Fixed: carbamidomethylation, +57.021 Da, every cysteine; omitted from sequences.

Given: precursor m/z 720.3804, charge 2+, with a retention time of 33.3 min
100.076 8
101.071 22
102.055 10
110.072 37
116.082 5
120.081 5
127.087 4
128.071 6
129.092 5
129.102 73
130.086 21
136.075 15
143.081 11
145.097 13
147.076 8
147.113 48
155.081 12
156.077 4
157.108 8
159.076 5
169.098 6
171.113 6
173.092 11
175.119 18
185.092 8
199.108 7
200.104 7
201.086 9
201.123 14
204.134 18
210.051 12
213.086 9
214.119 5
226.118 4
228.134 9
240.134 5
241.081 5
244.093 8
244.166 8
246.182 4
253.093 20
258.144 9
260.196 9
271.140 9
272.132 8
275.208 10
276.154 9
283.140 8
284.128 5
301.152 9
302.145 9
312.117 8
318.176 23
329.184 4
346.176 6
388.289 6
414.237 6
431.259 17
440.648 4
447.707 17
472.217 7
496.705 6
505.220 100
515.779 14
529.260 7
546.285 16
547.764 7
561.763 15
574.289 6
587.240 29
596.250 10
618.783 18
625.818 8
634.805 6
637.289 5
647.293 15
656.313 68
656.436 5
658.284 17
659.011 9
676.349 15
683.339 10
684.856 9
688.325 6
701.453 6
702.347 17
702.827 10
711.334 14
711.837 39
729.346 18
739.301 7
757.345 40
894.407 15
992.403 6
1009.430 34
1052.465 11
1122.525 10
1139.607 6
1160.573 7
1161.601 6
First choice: ATQDDAHLAELKK, 0.99
PTMs: none | Elemental formula: C61H102N18O22 | Precursor error: +3.2 ppm | Intensity explained: 26% | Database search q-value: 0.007 | Protein: Small ribosomal subunit protein uS19 (rps-15, Q9XVP0) | Residues: 2-14 | Measured neutral mass: 1438.746 Da | Order not shown by the fragments: D4-H7, L8-E10
Fragment annotation:
129.10 y(1)-H2O
147.11 y(1)
110.07 immonium H
101.07 immonium Q
130.09 y(1)-NH3
676.35 y(12)-NH3 2+
145.10 a(2)
155.08 b(2)-H2O
1052.47 b(10)
173.09 b(2)
102.06 immonium E
275.21 y(2)
684.86 y(12) 2+
301.15 b(3)
625.82 y(11)-NH3 2+
283.14 b(3)-H2O
739.30 b(7)
1139.61 y(10)
701.45 y(6)
388.29 y(3)
284.13 b(3)-NH3
Probable second peptide in the scan: RDAEDAVHDLNGK/2 at m/z 720.35, with y(2) 204.13, y(3) 318.18, y(4) 431.26, b(4) 472.22, y(5) 546.29, b(5) 587.24, b(7) 757.35, b(8) 894.41, b(9) 1009.43, b(10) 1122.53

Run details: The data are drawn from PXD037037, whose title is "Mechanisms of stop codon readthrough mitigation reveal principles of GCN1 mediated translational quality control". The study's record names Caenorhabditis elegans and Homo sapiens. Cleaved with trypsin. Note that the data were acquired on Q Exactive HF with HCD fragmentation.